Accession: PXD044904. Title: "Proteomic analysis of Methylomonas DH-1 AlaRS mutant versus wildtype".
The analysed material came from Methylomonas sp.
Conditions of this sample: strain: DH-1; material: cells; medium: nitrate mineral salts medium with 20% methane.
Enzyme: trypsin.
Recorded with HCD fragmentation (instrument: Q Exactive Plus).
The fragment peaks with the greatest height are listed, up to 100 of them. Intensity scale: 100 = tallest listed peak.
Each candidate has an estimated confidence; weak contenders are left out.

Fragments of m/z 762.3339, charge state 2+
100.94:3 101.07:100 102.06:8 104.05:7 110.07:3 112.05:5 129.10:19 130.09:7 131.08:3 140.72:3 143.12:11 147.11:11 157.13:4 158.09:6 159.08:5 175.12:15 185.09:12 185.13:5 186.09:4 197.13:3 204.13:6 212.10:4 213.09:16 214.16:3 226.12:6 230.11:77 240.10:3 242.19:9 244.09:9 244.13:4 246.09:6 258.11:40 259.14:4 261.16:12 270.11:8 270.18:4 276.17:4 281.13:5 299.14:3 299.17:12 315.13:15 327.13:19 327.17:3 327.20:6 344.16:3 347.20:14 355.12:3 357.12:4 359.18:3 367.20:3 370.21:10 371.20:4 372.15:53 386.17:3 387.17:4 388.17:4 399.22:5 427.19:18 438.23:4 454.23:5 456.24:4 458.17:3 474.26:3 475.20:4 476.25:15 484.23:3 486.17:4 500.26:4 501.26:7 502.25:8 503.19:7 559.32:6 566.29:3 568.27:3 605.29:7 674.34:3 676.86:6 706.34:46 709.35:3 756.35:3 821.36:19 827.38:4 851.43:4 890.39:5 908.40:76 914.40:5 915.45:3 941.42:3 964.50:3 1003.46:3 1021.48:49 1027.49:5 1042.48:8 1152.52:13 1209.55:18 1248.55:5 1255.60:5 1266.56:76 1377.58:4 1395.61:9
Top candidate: [+57.0215]-AEGGMLSDTEEATR
Certainty: 0.70
Alternatives: AE[+57.0215]GGMLSDTEEATR 0.05
These differ only in where the modification sits.
Neutral mass: 1522.653 Da
What each peak is (best match):
ion	m/z
a1	101.07
imm E	102.06
imm M	104.05
y1-NH3	158.09
y1	175.12
a2	230.11
b2-H2O	240.10
internal EGG	244.09
internal GGM	246.09
b2	258.11
y2-NH3	259.14
y2	276.17
b3	315.13
a4	344.16
y3	347.20
internal GGML	359.18
b4	372.15
a5	475.20
y4	476.25
b5	503.19
y5	605.29
y6	706.34
y7	821.36
y8-H2O	890.39
y8	908.40
y9	1021.48
y10	1152.52
y11	1209.55
y12-H2O	1248.55
y12	1266.56
y13-H2O	1377.58
y13	1395.61